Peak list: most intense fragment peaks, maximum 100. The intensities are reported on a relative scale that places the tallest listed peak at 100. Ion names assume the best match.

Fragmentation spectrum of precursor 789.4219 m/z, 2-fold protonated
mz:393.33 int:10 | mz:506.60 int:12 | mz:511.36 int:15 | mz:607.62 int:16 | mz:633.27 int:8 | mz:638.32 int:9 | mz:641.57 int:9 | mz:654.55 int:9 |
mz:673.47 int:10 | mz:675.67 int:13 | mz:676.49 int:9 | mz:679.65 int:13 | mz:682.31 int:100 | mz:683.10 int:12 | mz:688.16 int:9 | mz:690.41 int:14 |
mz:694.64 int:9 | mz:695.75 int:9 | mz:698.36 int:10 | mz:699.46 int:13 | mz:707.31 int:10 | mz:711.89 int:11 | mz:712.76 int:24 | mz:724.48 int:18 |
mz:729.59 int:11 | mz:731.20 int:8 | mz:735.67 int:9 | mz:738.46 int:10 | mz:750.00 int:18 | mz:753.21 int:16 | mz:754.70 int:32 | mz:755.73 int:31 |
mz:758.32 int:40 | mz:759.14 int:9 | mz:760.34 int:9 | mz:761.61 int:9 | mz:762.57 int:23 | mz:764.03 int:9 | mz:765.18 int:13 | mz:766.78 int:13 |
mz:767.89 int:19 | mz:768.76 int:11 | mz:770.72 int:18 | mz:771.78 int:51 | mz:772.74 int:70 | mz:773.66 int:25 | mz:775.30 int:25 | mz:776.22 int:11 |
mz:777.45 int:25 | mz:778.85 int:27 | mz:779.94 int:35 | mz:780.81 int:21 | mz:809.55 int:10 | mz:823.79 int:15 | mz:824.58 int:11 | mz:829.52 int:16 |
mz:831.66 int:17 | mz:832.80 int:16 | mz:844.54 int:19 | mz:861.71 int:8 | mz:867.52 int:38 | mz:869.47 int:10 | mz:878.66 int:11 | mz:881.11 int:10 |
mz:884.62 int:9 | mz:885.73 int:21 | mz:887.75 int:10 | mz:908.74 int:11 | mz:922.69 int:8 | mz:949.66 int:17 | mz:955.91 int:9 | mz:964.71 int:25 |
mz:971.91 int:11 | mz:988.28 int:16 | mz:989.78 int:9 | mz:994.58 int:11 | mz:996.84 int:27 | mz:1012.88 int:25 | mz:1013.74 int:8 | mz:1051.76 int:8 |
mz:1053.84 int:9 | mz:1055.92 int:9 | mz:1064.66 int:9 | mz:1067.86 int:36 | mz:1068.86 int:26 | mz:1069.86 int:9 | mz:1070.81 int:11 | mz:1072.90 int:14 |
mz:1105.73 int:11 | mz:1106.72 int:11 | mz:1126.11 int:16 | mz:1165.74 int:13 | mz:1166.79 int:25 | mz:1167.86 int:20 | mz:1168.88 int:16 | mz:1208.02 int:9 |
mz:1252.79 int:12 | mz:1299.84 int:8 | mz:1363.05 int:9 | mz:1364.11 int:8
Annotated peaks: [(393.33, "y3"), (506.60, "y4"), (607.62, "y5"), (754.70, "y6"), (867.52, "y7"), (996.84, "y8"), (1067.86, "y9"), (1166.79, "y10"), (1363.05, "y12"), (682.31, "y12++"), (511.36, "b5"), (971.91, "b9"), (1072.90, "b10"), (1299.84, "b12-NH3"), (779.94, "parent-H2O++"), (1068.86, "y9 iso1"), (1364.11, "y12 iso1")]
Peptide candidates:
1. TNPVVAEIFTLMSR - 99%
Calculated monoisotopic mass: 1576.8283 Da
Mass error: +0.6 ppm
Intensity explained: 26%
Cleavages seen: 9 of 13
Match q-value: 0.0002
Protein's organism: Selaginella moellendorffii
Order not fixed by the main ion series: T1-N2, P3-V4, M12-R14

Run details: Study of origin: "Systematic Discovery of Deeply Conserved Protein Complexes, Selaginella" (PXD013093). The analysed material came from Selaginella moellendorffii. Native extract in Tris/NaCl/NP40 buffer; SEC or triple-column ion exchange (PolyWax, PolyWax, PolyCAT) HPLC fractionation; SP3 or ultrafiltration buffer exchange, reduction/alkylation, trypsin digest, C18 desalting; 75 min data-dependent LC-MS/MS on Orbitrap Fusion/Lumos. Conditions of this sample: run type: fraction series; material: green tissue; extract: native protein extract, size exclusion chromatography; fraction: SEC fraction 04. Enzymatic digestion was performed using trypsin. Instrument = Orbitrap Fusion Lumos. Expect fragment mass errors of up to 0.5 m/z.